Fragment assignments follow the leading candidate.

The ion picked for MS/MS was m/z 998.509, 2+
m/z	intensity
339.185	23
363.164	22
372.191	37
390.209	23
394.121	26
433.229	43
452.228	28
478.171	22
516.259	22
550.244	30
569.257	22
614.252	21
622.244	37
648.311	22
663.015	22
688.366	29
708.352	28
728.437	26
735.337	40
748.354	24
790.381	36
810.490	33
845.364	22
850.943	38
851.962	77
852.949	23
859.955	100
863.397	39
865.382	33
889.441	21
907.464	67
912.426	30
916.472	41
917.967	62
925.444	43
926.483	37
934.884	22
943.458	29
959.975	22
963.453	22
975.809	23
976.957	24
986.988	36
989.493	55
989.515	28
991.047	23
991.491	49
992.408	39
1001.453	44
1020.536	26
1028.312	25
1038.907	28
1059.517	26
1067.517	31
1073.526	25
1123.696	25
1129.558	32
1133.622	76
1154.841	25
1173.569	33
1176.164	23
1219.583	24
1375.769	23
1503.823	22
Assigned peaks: 622.244 (y5+), 735.337 (y6+ +L), 863.397 (y7+ +Q), 452.228 (b4+), 907.464 (b9+), 1020.536 (b10+ +L), 1133.622 (b11+ +L), 1503.823 (b14+ +QLE), 859.955 (b16++ +NT), 790.381 (b8-H2O+), 889.441 (b9-H2O+), 850.943 (b16-H2O++), 916.472 (b17-H2O++), 989.515 (parent-H2O++)
Best hit: SHINPTGTVLLQLENTMQ
ID confidence: 90%
Modified residues: none
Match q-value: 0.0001
From protein: Alpha-galactosidase A (GLA, P06280)
Species: Homo sapiens
Specificity: one end was not made by the enzyme

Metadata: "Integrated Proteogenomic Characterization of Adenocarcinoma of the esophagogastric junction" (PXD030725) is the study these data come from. Origin (species): Homo sapiens. Recorded for this sample: material: esophagogastric junction tissue. Proteins were cut into peptides with trypsin. MS/MS acquired on autoflex.